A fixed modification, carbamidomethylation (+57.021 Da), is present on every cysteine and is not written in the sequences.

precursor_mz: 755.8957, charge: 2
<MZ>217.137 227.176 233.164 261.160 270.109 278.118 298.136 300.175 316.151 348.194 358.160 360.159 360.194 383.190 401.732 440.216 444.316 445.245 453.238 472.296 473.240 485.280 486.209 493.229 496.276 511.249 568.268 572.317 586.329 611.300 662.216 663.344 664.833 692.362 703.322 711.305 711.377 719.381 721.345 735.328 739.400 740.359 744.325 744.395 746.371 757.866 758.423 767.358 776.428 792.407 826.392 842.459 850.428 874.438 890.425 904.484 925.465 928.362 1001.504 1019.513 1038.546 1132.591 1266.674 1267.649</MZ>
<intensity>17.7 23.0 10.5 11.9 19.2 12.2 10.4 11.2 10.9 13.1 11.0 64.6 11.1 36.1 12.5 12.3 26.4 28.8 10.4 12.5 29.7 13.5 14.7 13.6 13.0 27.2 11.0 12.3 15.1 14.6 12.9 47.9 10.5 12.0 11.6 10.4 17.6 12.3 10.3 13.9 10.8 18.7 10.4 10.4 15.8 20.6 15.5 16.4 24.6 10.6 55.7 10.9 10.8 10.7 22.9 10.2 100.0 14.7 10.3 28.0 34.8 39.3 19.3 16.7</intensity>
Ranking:
#1 LMDLIVN(+0.98)SLYSNK: confident
Modified residues: deamidation on N7
Calculated monoisotopic mass: 1509.7749 Da
Mass error: +1.3 ppm
Cleavages seen: 9 of 12
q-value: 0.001
Observed mass: 1509.777 Da
Peak labels:
m/z 217.137: a2
m/z 261.160: y2
m/z 316.151: int. N(+0.98)SL
m/z 348.194: y3
m/z 360.159: b3
m/z 473.240: b4
m/z 511.249: y4
m/z 586.329: b5
m/z 711.377: y6
m/z 826.392: y7
m/z 925.465: y8
m/z 1038.546: y9
m/z 1266.674: y11

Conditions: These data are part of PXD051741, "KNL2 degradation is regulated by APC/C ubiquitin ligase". organism=Arabidopsis thaliana. Sample conditions: extract: IgG bead affinity purification, in-gel tryptic digest. enzyme=trypsin. Instrument | maXis.